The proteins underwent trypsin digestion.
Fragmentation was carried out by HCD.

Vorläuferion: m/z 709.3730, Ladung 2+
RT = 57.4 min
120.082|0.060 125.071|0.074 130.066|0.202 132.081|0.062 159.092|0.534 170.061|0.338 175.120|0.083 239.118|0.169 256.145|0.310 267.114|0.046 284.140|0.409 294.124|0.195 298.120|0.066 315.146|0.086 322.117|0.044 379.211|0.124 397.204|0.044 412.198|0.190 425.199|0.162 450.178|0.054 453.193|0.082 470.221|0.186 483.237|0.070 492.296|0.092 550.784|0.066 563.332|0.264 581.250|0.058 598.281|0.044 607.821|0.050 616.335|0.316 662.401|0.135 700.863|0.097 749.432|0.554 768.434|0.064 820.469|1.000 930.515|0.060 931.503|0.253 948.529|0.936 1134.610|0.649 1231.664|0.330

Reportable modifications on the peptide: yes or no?
No reportable modification.

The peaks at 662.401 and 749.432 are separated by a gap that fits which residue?
Difference 87.031, in line with serine (S) (residue mass 87.032).

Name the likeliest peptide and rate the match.
WPWQASVALGFR
Posterior probability: 99%

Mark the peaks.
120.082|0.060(Imm-F) 125.071|0.074(unassigned) 130.066|0.202(unassigned) 132.081|0.062(unassigned) 159.092|0.534(Imm-W) 170.061|0.338(unassigned) 175.120|0.083(y1) 239.118|0.169(unassigned) 256.145|0.310(a2) 267.114|0.046(unassigned) 284.140|0.409(b2) 294.124|0.195(unassigned) 298.120|0.066(unassigned) 315.146|0.086(internal WQ) 322.117|0.044(unassigned) 379.211|0.124(y3) 397.204|0.044(unassigned) 412.198|0.190(internal PWQ) 425.199|0.162(unassigned) 450.178|0.054(unassigned) 453.193|0.082(unassigned) 470.221|0.186(b3) 483.237|0.070(internal PWQA) 492.296|0.092(y4) 550.784|0.066(unassigned) 563.332|0.264(y5) 581.250|0.058(b4-NH3) 598.281|0.044(b4) 607.821|0.050(y11-NH3 2+) 616.335|0.316(y11 2+) 662.401|0.135(y6) 700.863|0.097(p-NH3 2+) 749.432|0.554(y7) 768.434|0.064(unassigned) 820.469|1.000(y8) 930.515|0.060(y9-H2O) 931.503|0.253(y9-NH3) 948.529|0.936(y9) 1134.610|0.649(y10) 1231.664|0.330(y11)